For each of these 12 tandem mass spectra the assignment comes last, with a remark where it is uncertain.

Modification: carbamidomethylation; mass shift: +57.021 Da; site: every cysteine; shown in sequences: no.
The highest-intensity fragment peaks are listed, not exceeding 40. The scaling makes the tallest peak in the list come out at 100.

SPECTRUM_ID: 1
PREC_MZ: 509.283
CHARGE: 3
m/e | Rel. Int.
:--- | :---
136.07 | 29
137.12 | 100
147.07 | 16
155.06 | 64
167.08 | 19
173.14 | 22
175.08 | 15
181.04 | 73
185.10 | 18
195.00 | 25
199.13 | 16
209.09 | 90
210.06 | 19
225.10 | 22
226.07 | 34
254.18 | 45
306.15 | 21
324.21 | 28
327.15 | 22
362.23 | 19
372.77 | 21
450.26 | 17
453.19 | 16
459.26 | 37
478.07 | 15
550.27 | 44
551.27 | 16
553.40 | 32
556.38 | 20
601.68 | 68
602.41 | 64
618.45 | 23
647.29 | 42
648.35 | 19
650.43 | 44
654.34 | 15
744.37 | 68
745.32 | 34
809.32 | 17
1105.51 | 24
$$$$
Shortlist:
* EPPPPQK[Label:13C(6)15N(2)]PPPPNSK[Label:13C(6)15N(2)] (confident, 99%)
Cleavages seen: 8 of 13; Order not shown by the fragments: E1-P2, P5-K7, P11-S13
Interpreted peaks: 137.12 y1-H2O, 155.06 y1, 199.13 a2, 209.09 b2-H2O, 225.10 y2-NH3, 306.15 b3-H2O, 324.21 y6++ or b3, 372.77 y7++, 453.19 y4, 550.27 y5, 551.27 y5 M+1, 553.40 y10++, 601.68 y11++, 647.29 y6, 648.35 y6 M+1, 650.43 y12++, 744.37 y7, 745.32 y7 M+1, 1105.51 y10

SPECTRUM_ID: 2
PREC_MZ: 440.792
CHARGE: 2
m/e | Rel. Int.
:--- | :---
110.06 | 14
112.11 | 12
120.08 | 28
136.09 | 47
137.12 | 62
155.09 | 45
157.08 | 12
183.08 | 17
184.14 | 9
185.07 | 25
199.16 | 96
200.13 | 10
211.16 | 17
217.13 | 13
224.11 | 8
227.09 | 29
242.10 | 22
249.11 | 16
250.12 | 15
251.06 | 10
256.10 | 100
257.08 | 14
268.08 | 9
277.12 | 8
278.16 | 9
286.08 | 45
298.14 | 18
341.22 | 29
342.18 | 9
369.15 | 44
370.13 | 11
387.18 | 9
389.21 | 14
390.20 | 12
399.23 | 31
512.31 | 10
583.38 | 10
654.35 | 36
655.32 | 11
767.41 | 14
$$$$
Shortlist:
* ILAAIIMK[Label:13C(6)15N(2)] (confident, 99%)
Cleavages seen: 7 of 7; Order not shown by the fragments: none
Interpreted peaks: 137.12 y1-H2O, 155.09 y1, 199.16 a2, 227.09 b2, 268.08 y2-H2O, 286.08 y2, 298.14 b3, 341.22 a4, 369.15 b4, 370.13 b4 M+1, 399.23 y3, 512.31 y4, 583.38 y5, 654.35 y6, 655.32 y6 M+1, 767.41 y7

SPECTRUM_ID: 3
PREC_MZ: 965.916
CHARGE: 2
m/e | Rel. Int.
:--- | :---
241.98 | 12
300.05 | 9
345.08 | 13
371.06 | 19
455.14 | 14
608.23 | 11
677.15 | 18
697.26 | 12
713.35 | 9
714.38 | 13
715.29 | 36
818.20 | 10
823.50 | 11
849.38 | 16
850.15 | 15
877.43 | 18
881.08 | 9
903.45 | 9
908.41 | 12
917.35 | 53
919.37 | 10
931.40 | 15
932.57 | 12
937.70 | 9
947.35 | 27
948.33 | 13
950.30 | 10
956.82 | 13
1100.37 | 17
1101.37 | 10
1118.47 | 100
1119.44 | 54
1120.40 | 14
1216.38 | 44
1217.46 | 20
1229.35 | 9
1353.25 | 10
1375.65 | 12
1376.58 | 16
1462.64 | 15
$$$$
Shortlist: unknown

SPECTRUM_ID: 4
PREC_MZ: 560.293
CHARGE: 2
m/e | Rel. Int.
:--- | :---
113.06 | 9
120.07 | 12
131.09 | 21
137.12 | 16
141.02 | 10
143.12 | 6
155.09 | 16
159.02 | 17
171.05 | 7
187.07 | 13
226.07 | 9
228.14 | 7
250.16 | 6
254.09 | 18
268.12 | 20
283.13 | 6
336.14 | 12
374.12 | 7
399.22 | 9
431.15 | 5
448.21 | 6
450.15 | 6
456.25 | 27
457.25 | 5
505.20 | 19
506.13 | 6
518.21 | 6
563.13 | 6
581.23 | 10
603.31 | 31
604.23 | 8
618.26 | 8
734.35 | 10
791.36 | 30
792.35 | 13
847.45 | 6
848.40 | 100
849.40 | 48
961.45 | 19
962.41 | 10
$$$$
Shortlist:
* GTLGGMFGMLK[Label:13C(6)15N(2)] (confident, 99%)
Cleavages seen: 9 of 10; Order not shown by the fragments: G1-T2
Interpreted peaks: 120.07 imm(F), 131.09 a2, 137.12 y1-H2O, 141.02 b2-H2O, 155.09 y1, 159.02 b2, 250.16 y2-H2O, 254.09 b3-H2O, 268.12 y2, 399.22 y3, 456.25 y4, 457.25 y4 M+1, 603.31 y5, 604.23 y5 M+1, 734.35 y6, 791.36 y7, 792.35 y7 M+1, 848.40 y8, 849.40 y8 M+1, 961.45 y9, 962.41 y9 M+1

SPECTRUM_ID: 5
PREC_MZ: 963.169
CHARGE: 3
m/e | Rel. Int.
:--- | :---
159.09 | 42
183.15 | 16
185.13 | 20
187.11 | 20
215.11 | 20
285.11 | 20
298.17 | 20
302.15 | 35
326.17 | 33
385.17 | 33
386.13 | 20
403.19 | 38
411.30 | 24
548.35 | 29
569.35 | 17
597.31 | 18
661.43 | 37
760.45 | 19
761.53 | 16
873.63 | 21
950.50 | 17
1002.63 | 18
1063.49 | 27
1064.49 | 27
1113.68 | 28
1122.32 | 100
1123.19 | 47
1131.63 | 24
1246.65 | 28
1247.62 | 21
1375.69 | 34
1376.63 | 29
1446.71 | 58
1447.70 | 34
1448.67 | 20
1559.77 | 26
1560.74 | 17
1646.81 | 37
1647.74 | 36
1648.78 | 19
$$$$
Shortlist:
* WDTLEPLDTGLSLAEDEELVLHLLR[Label:13C(6)15N(4)] (confident, 99%)
Cleavages seen: 17 of 24; Order not shown by the fragments: W1-D2, L4-E5, P6-L11
Interpreted peaks: 159.09 imm(W), 185.13 y1, 285.11 b2-NH3, 298.17 y2, 302.15 b2, 385.17 b3-H2O, 403.19 b3, 411.30 y3, 548.35 y4, 661.43 y5, 760.45 y6, 873.63 y7, 950.50 y17-H2O++, 1002.63 y8, 1122.32 y20++, 1131.63 y9, 1246.65 y10, 1247.62 y10 M+1, 1375.69 y11, 1376.63 y11 M+1, 1446.71 y12, 1447.70 y12 M+1, 1559.77 y13, 1560.74 y13 M+1, 1646.81 y14, 1647.74 y14 M+1

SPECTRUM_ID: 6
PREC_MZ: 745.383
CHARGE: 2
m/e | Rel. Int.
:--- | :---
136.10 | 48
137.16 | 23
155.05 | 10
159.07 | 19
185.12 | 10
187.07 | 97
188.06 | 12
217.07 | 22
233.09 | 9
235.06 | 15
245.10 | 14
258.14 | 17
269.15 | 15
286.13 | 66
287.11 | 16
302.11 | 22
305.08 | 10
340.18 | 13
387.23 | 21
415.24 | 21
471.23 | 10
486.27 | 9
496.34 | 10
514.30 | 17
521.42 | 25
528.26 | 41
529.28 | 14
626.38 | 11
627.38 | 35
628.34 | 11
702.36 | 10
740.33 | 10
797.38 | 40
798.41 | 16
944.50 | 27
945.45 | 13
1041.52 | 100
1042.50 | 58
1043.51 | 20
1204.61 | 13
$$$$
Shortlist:
* GEVYPFGIVGMANK[Label:13C(6)15N(2)] (confident, 99%)
Cleavages seen: 11 of 13; Order not shown by the fragments: G1-E2, P5-F6
Interpreted peaks: 136.10 imm(Y), 155.05 y1, 159.07 a2, 187.07 b2, 258.14 a3, 269.15 y2, 286.13 b3, 340.18 y3, 471.23 y4, 521.42 y10++, 528.26 y5, 529.28 y5 M+1, 627.38 y6, 628.34 y6 M+1, 740.33 y7, 797.38 y8, 798.41 y8 M+1, 944.50 y9 or b9-H2O, 1041.52 y10, 1042.50 y10 M+1, 1204.61 y11

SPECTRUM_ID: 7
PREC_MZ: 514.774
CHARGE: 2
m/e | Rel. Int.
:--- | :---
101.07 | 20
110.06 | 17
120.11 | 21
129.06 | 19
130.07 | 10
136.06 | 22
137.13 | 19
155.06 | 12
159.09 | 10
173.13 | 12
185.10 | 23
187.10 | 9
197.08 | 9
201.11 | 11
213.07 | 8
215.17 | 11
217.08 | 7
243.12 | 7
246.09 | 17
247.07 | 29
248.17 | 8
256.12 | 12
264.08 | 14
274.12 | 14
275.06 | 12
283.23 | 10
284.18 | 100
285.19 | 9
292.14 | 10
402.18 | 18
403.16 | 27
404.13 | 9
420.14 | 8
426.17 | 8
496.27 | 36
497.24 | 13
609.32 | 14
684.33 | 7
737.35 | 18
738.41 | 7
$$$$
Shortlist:
* QYQIPDVR[Label:13C(6)15N(4)] (confident, 99%)
Cleavages seen: 5 of 7; Order not shown by the fragments: Q1-Y2, P5-D6
Interpreted peaks: 101.07 a1, 136.06 imm(Y), 185.10 y1, 264.08 a2, 274.12 b2-H2O, 284.18 y2, 292.14 b2, 402.18 b3-H2O, 403.16 b3-NH3, 404.13 b3-NH3 M+1, 420.14 b3, 496.27 y4, 497.24 y4 M+1, 609.32 y5, 737.35 y6, 738.41 y6 M+1

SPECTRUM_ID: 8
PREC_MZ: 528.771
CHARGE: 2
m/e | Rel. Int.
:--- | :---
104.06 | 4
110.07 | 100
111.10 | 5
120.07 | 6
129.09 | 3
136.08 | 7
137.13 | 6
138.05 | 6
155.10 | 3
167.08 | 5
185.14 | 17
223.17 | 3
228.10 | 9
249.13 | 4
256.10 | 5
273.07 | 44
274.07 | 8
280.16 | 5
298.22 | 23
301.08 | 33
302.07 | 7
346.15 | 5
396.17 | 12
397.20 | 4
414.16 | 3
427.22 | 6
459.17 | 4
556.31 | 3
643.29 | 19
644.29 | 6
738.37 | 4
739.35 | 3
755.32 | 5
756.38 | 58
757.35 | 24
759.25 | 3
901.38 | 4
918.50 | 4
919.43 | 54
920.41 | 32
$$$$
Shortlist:
* HYLSEELR[Label:13C(6)15N(4)] (confident, 99%)
Cleavages seen: 7 of 7; Order not shown by the fragments: none
Interpreted peaks: 136.08 imm(Y), 167.08 y1-H2O, 185.14 y1, 273.07 a2, 280.16 y2-H2O, 298.22 y2, 301.08 b2, 396.17 b3-H2O, 414.16 b3, 427.22 y3, 556.31 y4, 643.29 y5, 644.29 y5 M+1, 738.37 y6-H2O, 756.38 y6, 757.35 y6 M+1, 759.25 b6, 901.38 y7-H2O, 919.43 y7, 920.41 y7 M+1

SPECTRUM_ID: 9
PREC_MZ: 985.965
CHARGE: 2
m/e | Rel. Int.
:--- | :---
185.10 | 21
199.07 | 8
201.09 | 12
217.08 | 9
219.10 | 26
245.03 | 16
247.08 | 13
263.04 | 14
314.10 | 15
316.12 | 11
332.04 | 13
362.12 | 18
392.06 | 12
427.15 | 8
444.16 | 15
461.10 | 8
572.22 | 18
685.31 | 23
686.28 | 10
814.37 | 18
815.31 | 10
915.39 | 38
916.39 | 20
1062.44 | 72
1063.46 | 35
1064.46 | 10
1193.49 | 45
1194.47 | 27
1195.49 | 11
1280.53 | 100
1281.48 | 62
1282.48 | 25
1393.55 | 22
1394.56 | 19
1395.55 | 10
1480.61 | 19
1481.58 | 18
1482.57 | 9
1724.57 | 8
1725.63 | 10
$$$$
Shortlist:
* VFDESLSMFTELQQMR[Label:13C(6)15N(4)] (confident, 99%)
Cleavages seen: 14 of 15; Order not shown by the fragments: V1-F2
Interpreted peaks: 185.10 y1, 219.10 a2, 247.08 b2, 316.12 y2, 362.12 b3, 427.15 y3-NH3, 444.16 y3, 572.22 y4, 685.31 y5, 686.28 y5 M+1, 814.37 y6, 815.31 y6 M+1, 915.39 y7, 916.39 y7 M+1, 1062.44 y8, 1063.46 y8 M+1, 1193.49 y9, 1194.47 y9 M+1, 1280.53 y10, 1281.48 y10 M+1, 1393.55 y11, 1394.56 y11 M+1, 1480.61 y12, 1481.58 y12 M+1, 1724.57 y14, 1725.63 y14 M+1

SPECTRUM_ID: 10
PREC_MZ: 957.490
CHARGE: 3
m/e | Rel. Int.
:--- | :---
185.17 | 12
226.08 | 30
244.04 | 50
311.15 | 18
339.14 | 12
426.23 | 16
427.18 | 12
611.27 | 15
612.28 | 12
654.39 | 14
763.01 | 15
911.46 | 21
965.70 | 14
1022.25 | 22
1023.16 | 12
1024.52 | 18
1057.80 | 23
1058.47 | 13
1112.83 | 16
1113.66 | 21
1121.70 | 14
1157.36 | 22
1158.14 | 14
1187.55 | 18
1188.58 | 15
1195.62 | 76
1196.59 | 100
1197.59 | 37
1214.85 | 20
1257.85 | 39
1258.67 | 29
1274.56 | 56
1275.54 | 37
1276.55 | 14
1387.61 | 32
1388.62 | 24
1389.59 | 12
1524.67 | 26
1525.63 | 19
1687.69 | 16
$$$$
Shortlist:
* ENISNAQALLEYHLSYLQEVEQLR[Label:13C(6)15N(4)] (confident, 99%)
Cleavages seen: 17 of 23; Order not shown by the fragments: E1-N2, S4-N5, L10-E11, Q18-E19, V20-E21, Q22-L23
Interpreted peaks: 185.17 y1, 226.08 b2-H2O, 244.04 b2, 339.14 b3-H2O, 426.23 y3, 611.27 b6-H2O, 654.39 y5, 763.01 y12++, 911.46 y7, 965.70 y15++, 1022.25 y16++, 1024.52 y8, 1057.80 y17++, 1121.70 y18++, 1157.36 y19++, 1187.55 y9, 1188.58 y9 M+1, 1257.85 y21++, 1274.56 y10, 1275.54 y10 M+1, 1387.61 y11, 1388.62 y11 M+1, 1524.67 y12, 1525.63 y12 M+1, 1687.69 y13

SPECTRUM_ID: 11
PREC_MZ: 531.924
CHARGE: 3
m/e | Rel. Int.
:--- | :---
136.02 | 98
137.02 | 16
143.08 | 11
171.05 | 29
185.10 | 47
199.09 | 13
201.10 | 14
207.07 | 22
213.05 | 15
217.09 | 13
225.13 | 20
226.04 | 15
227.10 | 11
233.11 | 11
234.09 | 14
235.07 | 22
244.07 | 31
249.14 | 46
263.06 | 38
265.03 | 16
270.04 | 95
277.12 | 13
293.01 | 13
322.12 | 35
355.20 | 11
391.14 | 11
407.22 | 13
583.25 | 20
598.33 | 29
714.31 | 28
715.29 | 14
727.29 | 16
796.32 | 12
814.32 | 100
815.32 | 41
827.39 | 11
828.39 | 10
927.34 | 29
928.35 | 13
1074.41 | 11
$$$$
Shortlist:
* LYENFISEFEHR[Label:13C(6)15N(4)] (confident, 99%)
Cleavages seen: 8 of 11; Order not shown by the fragments: L1-Y2, E3-N4, F9-E10
Interpreted peaks: 136.02 imm(Y), 185.10 y1, 249.14 a2, 277.12 b2, 322.12 y2, 391.14 b6++ or y9-H2O+++, 598.33 y4, 727.29 y5, 796.32 y6-H2O, 814.32 y6, 815.32 y6 M+1, 927.34 y7, 928.35 y7 M+1, 1074.41 y8

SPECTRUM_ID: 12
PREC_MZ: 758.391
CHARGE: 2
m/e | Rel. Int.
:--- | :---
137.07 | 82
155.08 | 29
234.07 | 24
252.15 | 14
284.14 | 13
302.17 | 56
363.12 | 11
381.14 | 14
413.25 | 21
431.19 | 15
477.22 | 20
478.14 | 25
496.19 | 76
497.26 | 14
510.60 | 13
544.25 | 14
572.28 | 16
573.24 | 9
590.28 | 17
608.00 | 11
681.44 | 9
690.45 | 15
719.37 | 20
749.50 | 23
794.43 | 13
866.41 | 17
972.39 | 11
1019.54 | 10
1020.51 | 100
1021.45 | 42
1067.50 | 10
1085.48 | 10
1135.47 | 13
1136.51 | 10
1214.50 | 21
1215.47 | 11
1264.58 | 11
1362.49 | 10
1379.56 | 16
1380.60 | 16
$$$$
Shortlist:
* K[Label:13C(6)15N(2)]DEDPENK[Label:13C(6)15N(2)]IEFK[Label:13C(6)15N(2)] (confident, 99%)
Cleavages seen: 9 of 11; Order not shown by the fragments: P5-E6, N7-K8
Interpreted peaks: 137.07 y1-H2O, 155.08 y1, 234.07 b2-H2O, 252.15 b2, 284.14 y2-H2O, 302.17 y2, 363.12 b3-H2O, 381.14 b3, 413.25 y3-H2O, 431.19 y3, 478.14 b4-H2O, 496.19 b4, 497.26 b4 M+1, 544.25 y4, 681.44 b11++ or y11-H2O++, 690.45 y11++, 749.50 precursor-H2O++, 794.43 y6, 972.39 b8, 1020.51 y8, 1021.45 y8 M+1, 1067.50 b9-H2O, 1085.48 b9, 1135.47 y9, 1136.51 y9 M+1, 1214.50 b10, 1215.47 b10 M+1, 1264.58 y10, 1379.56 y11, 1380.60 y11 M+1

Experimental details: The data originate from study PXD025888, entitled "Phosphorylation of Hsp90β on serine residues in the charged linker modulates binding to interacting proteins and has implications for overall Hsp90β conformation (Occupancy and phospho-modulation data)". Source organism: Homo sapiens. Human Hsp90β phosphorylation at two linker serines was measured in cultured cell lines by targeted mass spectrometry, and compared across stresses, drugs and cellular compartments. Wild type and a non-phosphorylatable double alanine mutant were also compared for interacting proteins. The experiment used Orbitrap Fusion as its mass spectrometer. Fragment m/z values are accurate only to about 0.5.